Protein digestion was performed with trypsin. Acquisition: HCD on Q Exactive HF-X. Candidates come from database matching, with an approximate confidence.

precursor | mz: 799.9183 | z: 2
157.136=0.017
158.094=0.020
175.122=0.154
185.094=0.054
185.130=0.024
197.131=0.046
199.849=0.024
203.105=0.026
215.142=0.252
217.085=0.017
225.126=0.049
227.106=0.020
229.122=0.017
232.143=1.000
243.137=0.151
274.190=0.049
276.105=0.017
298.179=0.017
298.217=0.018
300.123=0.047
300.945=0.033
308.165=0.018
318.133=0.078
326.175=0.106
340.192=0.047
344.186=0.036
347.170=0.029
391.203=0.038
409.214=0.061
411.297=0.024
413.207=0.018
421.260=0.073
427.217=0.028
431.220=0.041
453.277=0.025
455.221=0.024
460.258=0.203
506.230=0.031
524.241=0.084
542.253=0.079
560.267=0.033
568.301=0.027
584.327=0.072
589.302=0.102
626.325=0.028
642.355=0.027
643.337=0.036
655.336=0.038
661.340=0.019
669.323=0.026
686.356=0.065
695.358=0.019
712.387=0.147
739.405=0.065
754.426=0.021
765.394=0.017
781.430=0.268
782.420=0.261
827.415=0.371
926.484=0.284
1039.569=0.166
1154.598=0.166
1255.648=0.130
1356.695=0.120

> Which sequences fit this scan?
ELTTDLVDQYFVR
Confidence: 99%

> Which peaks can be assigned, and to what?
y1+ 175.122; y2+ 274.190; y3+ 421.260; y4+ 584.327; y5+ 712.387; y6+ 827.415; y7+ 926.484; y8+ 1039.569; y9+ 1154.598; y10+ 1255.648; y11+ 1356.695; b2+ 243.137; b3+ 344.186; b5+ 560.267; y1-NH3+ 158.094; y5-NH3+ 695.358; b2-H2O+ 225.126; b3-H2O+ 326.175; b5-H2O+ 542.253; b6-H2O+ 655.336; a2+ 215.142; internal TT-H2O 185.094; internal TT 203.105; internal TD 217.085; internal DL 229.122; internal TTD-H2O 300.123; internal TTD 318.133; internal LTTD 431.220; internal VDQY 506.230

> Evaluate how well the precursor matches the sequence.
Using the theoretical m/z of 799.9067, one obtains an error of +14.5 ppm.

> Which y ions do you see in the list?
y1, y2, y3, y4, y5, y6, y7, y8, y9, y10 and y11.